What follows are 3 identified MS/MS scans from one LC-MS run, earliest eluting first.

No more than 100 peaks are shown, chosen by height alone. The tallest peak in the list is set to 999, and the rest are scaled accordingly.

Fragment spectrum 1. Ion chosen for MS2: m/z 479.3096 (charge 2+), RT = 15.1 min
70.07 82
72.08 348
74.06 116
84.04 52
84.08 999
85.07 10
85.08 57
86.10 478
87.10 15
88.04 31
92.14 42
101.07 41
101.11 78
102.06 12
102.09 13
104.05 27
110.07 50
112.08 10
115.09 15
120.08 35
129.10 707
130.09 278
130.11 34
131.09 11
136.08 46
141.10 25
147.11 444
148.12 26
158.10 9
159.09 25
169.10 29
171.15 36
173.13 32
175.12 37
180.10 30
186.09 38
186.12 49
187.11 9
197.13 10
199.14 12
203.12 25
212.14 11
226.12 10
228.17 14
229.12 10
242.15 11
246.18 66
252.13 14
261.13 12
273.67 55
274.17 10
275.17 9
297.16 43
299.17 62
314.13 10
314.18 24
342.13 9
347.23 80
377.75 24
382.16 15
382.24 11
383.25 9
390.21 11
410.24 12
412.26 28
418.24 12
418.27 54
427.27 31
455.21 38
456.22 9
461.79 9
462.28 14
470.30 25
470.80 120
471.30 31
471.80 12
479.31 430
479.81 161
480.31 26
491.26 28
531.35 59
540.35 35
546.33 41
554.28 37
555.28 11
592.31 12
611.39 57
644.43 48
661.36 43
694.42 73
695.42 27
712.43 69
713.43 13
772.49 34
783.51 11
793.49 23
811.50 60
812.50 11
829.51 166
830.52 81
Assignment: KGQLLATVK, confident, 99%
Theoretical neutral mass: 956.6019 Da
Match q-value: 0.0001
From protein: Probable nicotinate-nucleotide pyrophosphorylase [carboxylating] (nadC, A0AAQ2UAS2)
Neutral mass: 956.605 Da
Assigned peaks:
147.11: y1
246.18: y2
347.23: y3
418.27: y4
531.35: y5
644.43: y6
772.49: y7
829.51: y8
186.12: b2
314.18: b3
427.27: b4
540.35: b5
611.39: b6
712.43: b7
811.50: b8
129.10: y1-H2O
130.09: y1-NH3
228.17: y2-H2O
377.75: y7-H2O++
169.10: b2-NH3
297.16: b3-NH3
410.24: b4-NH3
694.42: b7-H2O
793.49: b8-H2O
101.11: a1
783.51: a8
470.30: precursor-H2O++
470.80: precursor-NH3++
479.31: precursor++
186.09: int. GQ
242.15: int. QL
299.17: int. GQL
412.26: int. GQLL
72.08: V immonium
74.06: T immonium
84.04: Q-NH3 immonium
84.08: K-NH3 immonium
86.10: L/I immonium
101.07: Q immonium
85.08: K-NH3 immonium isotope
87.10: L/I immonium isotope
130.11: y1-H2O isotope
131.09: y1-NH3 isotope
148.12: y1 isotope
471.30: precursor-NH3++ isotope
471.80: precursor-NH3++ 2nd isotope
479.81: precursor++ isotope
480.31: precursor++ 2nd isotope
695.42: b7-H2O isotope
713.43: b7 isotope
830.52: y8 isotope

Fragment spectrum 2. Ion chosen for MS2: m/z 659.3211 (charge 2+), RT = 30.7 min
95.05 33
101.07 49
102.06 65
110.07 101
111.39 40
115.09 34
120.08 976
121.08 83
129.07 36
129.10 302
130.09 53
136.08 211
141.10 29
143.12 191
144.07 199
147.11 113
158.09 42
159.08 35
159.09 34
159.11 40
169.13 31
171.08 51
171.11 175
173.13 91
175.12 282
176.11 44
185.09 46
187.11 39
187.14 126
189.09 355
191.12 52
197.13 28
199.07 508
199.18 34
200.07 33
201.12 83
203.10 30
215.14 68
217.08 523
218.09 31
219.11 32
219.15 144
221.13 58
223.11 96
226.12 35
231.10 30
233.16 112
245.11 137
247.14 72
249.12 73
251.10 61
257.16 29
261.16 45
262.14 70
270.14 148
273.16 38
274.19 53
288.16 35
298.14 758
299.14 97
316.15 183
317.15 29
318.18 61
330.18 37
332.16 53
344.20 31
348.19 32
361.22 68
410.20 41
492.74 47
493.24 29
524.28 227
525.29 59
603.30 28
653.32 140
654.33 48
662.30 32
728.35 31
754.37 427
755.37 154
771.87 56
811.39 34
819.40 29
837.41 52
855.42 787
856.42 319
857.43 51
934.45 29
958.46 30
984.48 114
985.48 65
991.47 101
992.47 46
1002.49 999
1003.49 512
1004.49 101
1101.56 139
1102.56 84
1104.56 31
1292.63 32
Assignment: DTVFTTEYSVR, confident, 99%
Theoretical neutral mass: 1316.6248 Da
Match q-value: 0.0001
From protein: Oleate hydratase (RIL182_03351, C7G8R7)
Neutral mass: 1316.628 Da
Assigned peaks:
175.12: y1
274.19: y2
361.22: y3
524.28: y4
653.32: y5
754.37: y6
855.42: y7
1002.49: y8
1101.56: y9
217.08: b2
316.15: b3
158.09: y1-NH3
257.16: y2-NH3
344.20: y3-NH3
837.41: y7-H2O
984.48: y8-H2O
492.74: y8-H2O++
199.07: b2-H2O
298.14: b3-H2O
189.09: a2
288.16: a3
159.11: int. SV-CO
173.13: int. TV-CO
185.09: int. TT-H2O
187.11: int. SV
201.12: int. TV
203.10: int. TT
219.15: int. VF-CO
221.13: int. FT-CO
223.11: int. YS-CO
231.10: int. TE
247.14: int. VF
249.12: int. FT
251.10: int. YS
330.18: int. TVF-H2O
348.19: int. TVF
102.06: E immonium
120.08: F immonium
136.08: Y immonium
121.08: F immonium isotope
200.07: b2-H2O isotope
218.09: b2 isotope
299.14: b3-H2O isotope
317.15: b3 isotope
493.24: y8-H2O++ isotope
525.29: y4 isotope
654.33: y5 isotope
755.37: y6 isotope
856.42: y7 isotope
857.43: y7 2nd isotope
985.48: y8-H2O isotope
1003.49: y8 isotope
1004.49: y8 2nd isotope
1102.56: y9 isotope
Probable second peptide in the scan: VAFLSYSTLGSGKGEDVDK/3 at m/z 658.34, with y1 147.11, b2 171.11, y2 262.14, b3 318.18, y6 662.30, y9 934.45, y10 991.47, y11 1104.56, y13 1292.63

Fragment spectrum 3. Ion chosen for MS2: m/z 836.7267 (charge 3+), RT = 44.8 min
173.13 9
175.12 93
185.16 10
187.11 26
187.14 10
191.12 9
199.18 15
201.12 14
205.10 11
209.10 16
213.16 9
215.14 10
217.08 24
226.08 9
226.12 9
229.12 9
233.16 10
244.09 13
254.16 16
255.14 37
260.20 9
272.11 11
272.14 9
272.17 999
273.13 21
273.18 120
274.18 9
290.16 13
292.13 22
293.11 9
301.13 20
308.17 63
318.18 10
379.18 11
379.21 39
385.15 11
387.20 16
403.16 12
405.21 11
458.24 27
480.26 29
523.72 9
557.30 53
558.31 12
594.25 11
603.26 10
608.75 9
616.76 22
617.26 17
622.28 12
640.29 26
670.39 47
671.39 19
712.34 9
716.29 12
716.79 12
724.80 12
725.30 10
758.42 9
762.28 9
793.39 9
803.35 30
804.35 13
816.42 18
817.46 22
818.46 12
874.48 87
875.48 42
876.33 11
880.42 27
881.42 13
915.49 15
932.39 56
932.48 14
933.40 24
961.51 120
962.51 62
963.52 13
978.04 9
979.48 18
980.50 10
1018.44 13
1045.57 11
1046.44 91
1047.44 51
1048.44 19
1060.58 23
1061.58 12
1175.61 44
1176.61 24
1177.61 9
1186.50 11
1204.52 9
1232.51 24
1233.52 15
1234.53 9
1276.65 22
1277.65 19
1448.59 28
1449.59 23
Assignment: AVHATC[Carbamidomethyl]YENWTDVSGFLVADPR, confident, 99%
Theoretical neutral mass: 2507.1540 Da
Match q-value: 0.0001
Neutral mass: 2507.158 Da
Assigned peaks:
175.12: y1
272.17: y2
387.20: y3
458.24: y4
557.30: y5
670.39: y6
817.46: y7
874.48: y8
961.51: y9
1060.58: y10
1175.61: y11
1276.65: y12
308.17: b3
379.21: b4
480.26: b5
640.29: b6
803.35: b7
932.39: b8
1046.44: b9
523.72: b9++
1232.51: b10
616.76: b10++
1448.59: b12
724.80: b12++
254.16: y2-H2O
255.14: y2-NH3
290.16: b3-H2O
622.28: b6-H2O
716.29: b12-NH3++
1018.44: a9
1204.52: a10
185.16: int. LV-CO
187.11: int. VS
205.10: int. GF
209.10: int. HA
213.16: int. LV
217.08: int. TD
226.08: int. EN-H2O
244.09: int. EN
273.13: int. NW-CO
292.13: int. SGF
293.11: int. YE
301.13: int. NW
318.18: int. GFL
385.15: int. WTD-H2O
403.16: int. WTD
405.21: int. SGFL
273.18: y2 isotope
274.18: y2 2nd isotope
558.31: y5 isotope
617.26: b10++ isotope
671.39: y6 isotope
716.79: b12-NH3++ isotope
725.30: b12++ isotope
804.35: b7 isotope
818.46: y7 isotope
875.48: y8 isotope
933.40: b8 isotope
962.51: y9 isotope
963.52: y9 2nd isotope
1047.44: b9 isotope
1048.44: b9 2nd isotope
1061.58: y10 isotope
1176.61: y11 isotope
1177.61: y11 2nd isotope
1233.52: b10 isotope
1234.53: b10 2nd isotope
1277.65: y12 isotope
1449.59: b12 isotope

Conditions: Sampled organism(s): Roseburia intestinalis L1-82. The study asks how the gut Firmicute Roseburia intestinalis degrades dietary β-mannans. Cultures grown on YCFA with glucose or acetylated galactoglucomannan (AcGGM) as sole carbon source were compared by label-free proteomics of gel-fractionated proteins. The sample: strain: L1-82; genome: PRJNA30005; medium: YCFA with 0.5% glucose; time: mid-exponential phase. Digestion protease: trypsin. Acquisition details: instrument Q Exactive, fragmentation HCD.